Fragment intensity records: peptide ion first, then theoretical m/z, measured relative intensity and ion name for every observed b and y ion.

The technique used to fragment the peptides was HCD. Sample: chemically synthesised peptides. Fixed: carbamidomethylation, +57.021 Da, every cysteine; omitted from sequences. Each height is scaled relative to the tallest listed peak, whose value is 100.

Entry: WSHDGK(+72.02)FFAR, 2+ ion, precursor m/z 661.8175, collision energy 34
(175.1190, 48) = y1
(246.1561, 7) = y2
(274.1186, 35) = b2
(393.2245, 8) = y3
(411.1775, 6) = b3
(525.2618, 81) = y8++
(526.2045, 5) = b4
(540.2929, 17) = y4
(568.7778, 33) = y9++
(740.4090, 9) = y5
(797.4304, 86) = y6
(912.4574, 100) = y7
(930.4105, 3) = b7
(1049.5164, 29) = y8
(1136.5483, 17) = y9

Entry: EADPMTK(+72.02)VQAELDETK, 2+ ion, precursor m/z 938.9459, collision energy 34
(147.1128, 27) = y1
(201.0870, 5) = b2
(248.1605, 33) = y2
(316.1139, 11) = b3
(377.2031, 16) = y3
(413.1667, 6) = b4
(492.2300, 35) = y4
(544.2072, 6) = b5
(605.3141, 41) = y5
(645.2549, 4) = b6
(734.3567, 28) = y6
(781.3925, 21) = y13++
(805.3938, 50) = y7
(845.3710, 16) = b7
(933.4524, 57) = y8
(944.4393, 6) = b8
(1032.5208, 100) = y9
(1232.6368, 48) = y10
(1333.6846, 60) = y11
(1464.7250, 11) = y12
(1561.7778, 12) = y13

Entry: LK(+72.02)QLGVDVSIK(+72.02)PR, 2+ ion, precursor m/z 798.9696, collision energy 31
(175.1190, 38) = y1
(272.1717, 58) = y2
(314.2074, 100) = b2
(442.2660, 41) = b3
(472.2878, 23) = y3
(555.3501, 5) = b4
(585.3719, 8) = y4
(612.3715, 5) = b5
(642.3695, 76) = y11++
(663.3874, 2) = b11++
(672.4039, 14) = y5
(771.4723, 24) = y6
(886.4993, 29) = y7
(985.5677, 27) = y8
(1042.5891, 48) = y9
(1155.6732, 27) = y10
(1283.7318, 52) = y11
(1325.7675, 5) = b11

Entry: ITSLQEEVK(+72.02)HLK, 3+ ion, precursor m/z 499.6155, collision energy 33
(147.1128, 70) = y1
(215.1390, 78) = b2
(260.1969, 25) = y2
(302.1711, 8) = b3
(397.2558, 50) = y3
(541.7957, 17) = y8++
(597.3719, 56) = y4
(598.3377, 20) = y9++
(641.8537, 25) = y10++
(692.3776, 23) = y11++
(696.4403, 44) = y5
(825.4828, 48) = y6
(954.5255, 100) = y7
(1082.5841, 57) = y8
(1195.6681, 8) = y9

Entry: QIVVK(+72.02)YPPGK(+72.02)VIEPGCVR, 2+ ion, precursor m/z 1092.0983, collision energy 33
(175.1190, 23) = y1
(242.1499, 100) = b2
(274.1874, 6) = y2
(341.2183, 95) = b3
(440.2867, 56) = b4
(640.4028, 29) = b5
(803.4662, 9) = b6
(1186.6249, 9) = y10